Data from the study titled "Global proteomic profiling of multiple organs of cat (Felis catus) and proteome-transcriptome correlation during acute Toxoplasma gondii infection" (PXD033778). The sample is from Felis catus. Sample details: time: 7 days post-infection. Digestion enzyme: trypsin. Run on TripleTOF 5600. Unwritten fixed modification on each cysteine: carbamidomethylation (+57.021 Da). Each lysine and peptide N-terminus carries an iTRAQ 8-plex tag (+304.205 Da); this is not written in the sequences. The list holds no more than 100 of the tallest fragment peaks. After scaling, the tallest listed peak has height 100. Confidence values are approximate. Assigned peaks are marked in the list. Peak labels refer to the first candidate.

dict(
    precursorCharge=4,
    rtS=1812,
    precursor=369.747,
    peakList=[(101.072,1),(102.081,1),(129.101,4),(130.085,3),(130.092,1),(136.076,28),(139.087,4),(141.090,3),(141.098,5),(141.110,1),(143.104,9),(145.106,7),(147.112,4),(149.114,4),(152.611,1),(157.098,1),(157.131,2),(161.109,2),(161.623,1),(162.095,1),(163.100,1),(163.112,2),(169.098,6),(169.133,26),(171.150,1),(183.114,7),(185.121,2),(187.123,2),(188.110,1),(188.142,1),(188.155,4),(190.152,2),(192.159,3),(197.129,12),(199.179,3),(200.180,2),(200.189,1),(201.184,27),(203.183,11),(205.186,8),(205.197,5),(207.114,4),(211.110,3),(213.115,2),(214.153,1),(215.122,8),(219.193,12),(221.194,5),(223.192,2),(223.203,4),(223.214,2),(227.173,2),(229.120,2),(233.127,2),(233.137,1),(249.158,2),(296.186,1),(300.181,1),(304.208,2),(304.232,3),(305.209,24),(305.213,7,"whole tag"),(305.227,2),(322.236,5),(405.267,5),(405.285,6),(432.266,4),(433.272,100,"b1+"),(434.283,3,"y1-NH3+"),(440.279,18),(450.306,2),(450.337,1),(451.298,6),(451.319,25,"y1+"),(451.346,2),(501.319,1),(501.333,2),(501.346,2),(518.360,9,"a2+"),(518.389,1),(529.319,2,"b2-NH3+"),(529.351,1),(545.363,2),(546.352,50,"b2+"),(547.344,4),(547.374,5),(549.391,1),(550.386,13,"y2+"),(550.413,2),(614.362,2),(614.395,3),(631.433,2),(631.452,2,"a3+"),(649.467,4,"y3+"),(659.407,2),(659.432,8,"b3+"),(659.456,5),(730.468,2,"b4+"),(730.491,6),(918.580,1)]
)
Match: QILAPVVK, low, 55%; or QLLAPVVK, low, 45%